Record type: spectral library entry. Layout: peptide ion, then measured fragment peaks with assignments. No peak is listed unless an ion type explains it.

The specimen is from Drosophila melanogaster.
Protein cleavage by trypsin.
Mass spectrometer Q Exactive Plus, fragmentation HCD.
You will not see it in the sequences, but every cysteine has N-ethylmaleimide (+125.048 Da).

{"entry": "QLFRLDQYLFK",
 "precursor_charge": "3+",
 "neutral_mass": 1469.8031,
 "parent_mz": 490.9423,
 "data": [[112.087, 3, "immonium R-17"], [120.081, 100, "immonium F"], [129.102, 34, "y1-18"], [130.086, 23, "y1-17"], [136.076, 33, "immonium Y"], [147.113, 39, "y1"], [201.124, 3, "internal LD-28"], [214.155, 11, "a2"], [224.139, 3, "b2-18"], [225.123, 3, "b2-17"], [229.119, 4, "internal LD"], [242.150, 2, "b2"], [244.093, 2, "internal DQ"], [264.650, 4, "b4-17^2"], [276.171, 5, "y2-18"], [277.154, 5, "y2-17"], [294.181, 36, "y2"], [304.177, 3, "internal FR"], [378.214, 15, "b6-18^2"], [385.220, 7, "internal RLD"], [405.214, 2, "internal QYL"], [407.265, 13, "y3"], [442.243, 23, "b7-18^2"], [484.938, 72, "precursor-18^3"], [523.775, 30, "b8-18^2"], [528.293, 24, "b4-17"], [532.288, 8, "internal FRLD"], [541.803, 11, "y8^2"], [570.330, 14, "y4"], [580.317, 13, "b9-18^2"], [606.825, 6, "y9-17^2"], [615.338, 35, "y9^2"], [641.377, 5, "b5-17"], [671.879, 9, "y10^2"], [681.362, 9, "y5-17"], [698.386, 7, "y5"], [755.418, 3, "b6-18"], [756.404, 19, "b6-17"], [773.431, 7, "b6"], [813.413, 5, "y6"], [883.479, 6, "b7-18"], [884.464, 12, "b7-17"], [926.498, 3, "y7"], [1046.542, 8, "b8-18"], [1047.535, 8, "b8-17"], [1159.624, 3, "b9-18"], [1160.618, 4, "b9-17"]]}
Match confidence: high

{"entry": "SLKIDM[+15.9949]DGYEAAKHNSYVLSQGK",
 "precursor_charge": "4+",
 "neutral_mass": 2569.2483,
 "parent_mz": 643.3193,
 "data": [[186.124, 7, "y2-18"], [201.124, 40, "b2"], [204.135, 22, "y2"], [314.182, 9, "y3-18"], [315.166, 6, "y3-17"], [329.219, 7, "b3"], [332.193, 19, "y3"], [352.687, 7, "b6^2"], [410.200, 19, "b7^2"], [419.225, 50, "y4"], [438.711, 22, "b8^2"], [442.302, 17, "b4"], [520.245, 8, "b9^2"], [532.310, 80, "y5"], [557.328, 13, "b5"], [566.793, 27, "y10^2"], [584.629, 10, "y16^3"], [592.946, 18, "b16^3"], [593.287, 22, "y21^4"], [613.369, 14, "y6-18"], [627.321, 16, "precursor-64^4"], [627.571, 18, "precursor-64^4 isotope"], [630.839, 20, "y11^2"], [631.379, 56, "y6"], [638.820, 9, "precursor-18^4"], [639.067, 8, "precursor-17^4"], [639.318, 23, "precursor-17^4 isotope"], [666.357, 41, "y12^2"], [671.986, 7, "y18^3"], [693.367, 8, "y13-17^2"], [701.876, 92, "y13^2"], [704.370, 10, "b6"], [710.326, 8, "y19^3"], [748.020, 18, "y20^3"], [757.390, 35, "y14-18^2"], [757.890, 39, "y14-17^2"], [766.397, 100, "y14^2"], [779.372, 9, "b14-18^2"], [790.721, 37, "y21^3"], [794.444, 34, "y7"], [812.413, 7, "b8-64"], [819.394, 14, "b7"], [845.400, 8, "b15^2"], [847.927, 32, "y15^2"], [876.414, 68, "b8"], [881.471, 20, "y8"], [970.446, 9, "b17^2"], [995.518, 15, "y9"], [1039.479, 17, "b9"], [1132.575, 28, "y10"]]}
Match confidence: high

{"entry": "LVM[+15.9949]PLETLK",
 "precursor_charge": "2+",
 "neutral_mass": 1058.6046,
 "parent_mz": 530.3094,
 "data": [[74.061, 4, "immonium T"], [84.045, 8, "immonium E-18"], [84.081, 7, "immonium K-17"], [86.097, 100, "immonium L/I"], [102.056, 6, "immonium E"], [129.102, 16, "y1-18"], [130.086, 6, "y1-17"], [147.113, 12, "y1"], [185.165, 38, "a2"], [213.160, 20, "b2"], [342.203, 3, "y6-17^2"], [360.195, 7, "b3"], [361.244, 4, "y3"], [392.234, 10, "y7-64^2"], [424.233, 14, "y7^2"], [439.240, 3, "b4-18"], [498.310, 6, "precursor-64^2"], [682.414, 3, "y6-18"], [700.425, 36, "y6"], [783.462, 12, "y7-64"], [847.460, 19, "y7"]]}
Match confidence: fairly high

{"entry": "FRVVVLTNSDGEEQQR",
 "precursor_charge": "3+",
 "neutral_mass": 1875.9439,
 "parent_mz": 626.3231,
 "data": [[159.076, 3, "internal GE-28"], [175.119, 29, "y1"], [185.165, 6, "internal VL-28"], [187.071, 5, "internal GE"], [202.082, 10, "internal NS"], [203.067, 5, "internal SD"], [213.160, 4, "internal VL"], [215.139, 8, "internal LT"], [216.098, 13, "internal TN"], [286.151, 6, "y2-17"], [287.151, 4, "b2-17"], [303.178, 19, "y2"], [399.255, 4, "b7-18^2"], [414.210, 4, "y3-17"], [418.156, 6, "internal TNSD"], [431.236, 32, "y3"], [456.278, 6, "b8-18^2"], [465.700, 5, "y8-18^2"], [502.314, 30, "b4"], [508.799, 4, "b9^2"], [509.299, 4, "b9^2 isotope"], [522.723, 3, "y9-18^2"], [523.222, 4, "y9-18^2 isotope"], [542.268, 6, "y4-18"], [543.250, 4, "y4-17"], [560.279, 53, "y4"], [573.388, 15, "a5"], [573.740, 5, "y10-17^2"], [577.303, 4, "y15^3"], [601.382, 83, "b5"], [671.309, 4, "y5-18"], [686.472, 16, "a6"], [689.321, 16, "y5"], [714.466, 85, "b6"], [728.331, 6, "y6-18"], [729.317, 6, "y6-17"], [746.343, 100, "y6"], [797.504, 16, "b7-18"], [815.513, 35, "b7"], [843.362, 5, "y7-18"], [844.352, 4, "y7-17"], [861.369, 50, "y7"], [929.558, 24, "b8"], [930.394, 8, "y8-18"], [948.401, 48, "y8"], [1016.591, 5, "b9"], [1044.435, 7, "y9-18"], [1045.424, 10, "y9-17"], [1062.442, 20, "y9"], [1114.591, 6, "b10-17"], [1131.613, 6, "b10"], [1146.476, 7, "y10-17"], [1163.495, 8, "y10"]]}
Match confidence: high